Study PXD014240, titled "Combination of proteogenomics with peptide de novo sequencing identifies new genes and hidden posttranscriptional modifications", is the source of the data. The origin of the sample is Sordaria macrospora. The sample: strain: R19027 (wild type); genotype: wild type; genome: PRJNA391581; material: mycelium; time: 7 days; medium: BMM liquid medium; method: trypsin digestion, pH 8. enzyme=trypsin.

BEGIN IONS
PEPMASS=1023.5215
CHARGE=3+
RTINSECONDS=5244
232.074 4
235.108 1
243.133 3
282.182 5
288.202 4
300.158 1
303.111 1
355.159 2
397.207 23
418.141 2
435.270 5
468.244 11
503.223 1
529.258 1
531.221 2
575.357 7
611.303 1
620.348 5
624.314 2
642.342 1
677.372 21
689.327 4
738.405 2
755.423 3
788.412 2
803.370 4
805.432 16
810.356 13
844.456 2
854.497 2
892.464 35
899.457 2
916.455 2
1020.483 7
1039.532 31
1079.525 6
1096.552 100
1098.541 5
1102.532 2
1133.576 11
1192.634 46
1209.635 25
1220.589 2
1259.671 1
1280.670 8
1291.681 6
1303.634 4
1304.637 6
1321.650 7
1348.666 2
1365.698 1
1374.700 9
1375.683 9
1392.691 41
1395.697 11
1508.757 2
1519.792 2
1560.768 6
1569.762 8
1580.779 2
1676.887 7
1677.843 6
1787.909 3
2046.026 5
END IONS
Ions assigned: {"y2": 288.20, "y3": 435.27, "y5": 620.35, "y6": 677.37, "y7": 805.43, "y8": 892.46, "y9": 1039.53, "y10": 1096.55, "y11": 1209.64, "y12": 1280.67, "y13": 1395.70, "y16": 1676.89, "b2": 232.07, "b3": 303.11, "b4": 418.14, "b5": 531.22, "b8": 810.36, "b10": 1020.48, "b11": 1133.58, "b13": 1321.65, "b14": 1392.69, "b16": 1560.77, "y7-NH3": 788.41, "y10-NH3": 1079.53, "b13-H2O": 1303.63, "internal-FS": 235.11, "internal-PAI": 282.18, "internal-PAID": 397.21, "internal-PAIDA": 468.24, "b13-H2O M+1": 1304.64}
Possible sequences:
1. AC[+57.0215]ADIAAHPILSTAPAIDALGFSQGGQFLR (confidence 99%)
Modified residues: carbamidomethylation on C2
Elemental formula: C136H214N38O41S
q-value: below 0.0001
Protein: Palmitoyl-protein thioesterase 1 (SMACR_06304, A0A8S8ZCV6)
Position in protein: 101-130
Species: Sordaria macrospora
Order not fixed by the main ion series: A1-C2, A6-H8, P9-I10, S12-T13, P15-A16, G26-Q27, L29-R30